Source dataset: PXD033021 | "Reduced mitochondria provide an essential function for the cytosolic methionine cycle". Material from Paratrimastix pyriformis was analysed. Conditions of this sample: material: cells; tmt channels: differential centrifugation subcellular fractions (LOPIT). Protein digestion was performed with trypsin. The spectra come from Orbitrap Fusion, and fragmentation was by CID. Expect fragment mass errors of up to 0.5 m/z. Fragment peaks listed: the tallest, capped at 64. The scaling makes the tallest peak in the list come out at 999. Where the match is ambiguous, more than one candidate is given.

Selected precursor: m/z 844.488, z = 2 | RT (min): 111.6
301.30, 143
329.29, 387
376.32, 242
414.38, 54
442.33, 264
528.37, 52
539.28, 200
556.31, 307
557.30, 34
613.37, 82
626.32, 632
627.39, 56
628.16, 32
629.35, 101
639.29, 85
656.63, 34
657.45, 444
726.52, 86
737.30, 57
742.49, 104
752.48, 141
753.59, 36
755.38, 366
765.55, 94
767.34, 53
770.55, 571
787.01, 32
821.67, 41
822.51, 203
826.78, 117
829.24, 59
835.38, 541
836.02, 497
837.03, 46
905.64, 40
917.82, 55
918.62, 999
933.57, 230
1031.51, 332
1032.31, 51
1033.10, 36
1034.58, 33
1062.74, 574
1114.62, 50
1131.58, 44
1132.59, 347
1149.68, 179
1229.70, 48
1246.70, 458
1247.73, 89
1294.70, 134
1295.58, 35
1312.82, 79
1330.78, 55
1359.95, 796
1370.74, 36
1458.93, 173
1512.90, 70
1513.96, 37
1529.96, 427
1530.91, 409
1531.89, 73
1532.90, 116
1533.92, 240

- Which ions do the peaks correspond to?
  301.30: a1
329.29: b1
376.32: y1
414.38: a2
442.33: b2
528.37: a3
539.28: y2 or b3-NH3
556.31: b3
557.30: b3 iso1
626.32: y3
627.39: y3 iso1
629.35: a4
639.29: b4-H2O
657.45: b4
737.30: y4-H2O
742.49: a5
752.48: b5-H2O
755.38: y4
770.55: b5
835.38: precursor-H2O++
905.64: a6
918.62: y5
933.57: b6
1031.51: y6
1034.58: a7
1062.74: b7
1114.62: y7-H2O
1131.58: b8-H2O
1132.59: y7
1149.68: b8
1229.70: y8-NH3
1246.70: y8
1247.73: y8 iso1
1294.70: b9-H2O
1312.82: b9
1359.95: y9

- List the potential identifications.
  (tmt)-VLNTIYESYK(tmt) - 99%

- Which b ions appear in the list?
  b1, b2, b3, b4, b5, b6, b7, b8 and b9.

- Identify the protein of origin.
  Long chain acyl-CoA synthetase 7 (PAPYR_5786, A0ABQ8UL13), residues 349 to 358.

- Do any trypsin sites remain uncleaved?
  None.

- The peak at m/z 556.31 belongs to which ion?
  It is b3 at m/z 556.31: the first 3 residues (VLN), charge 1+.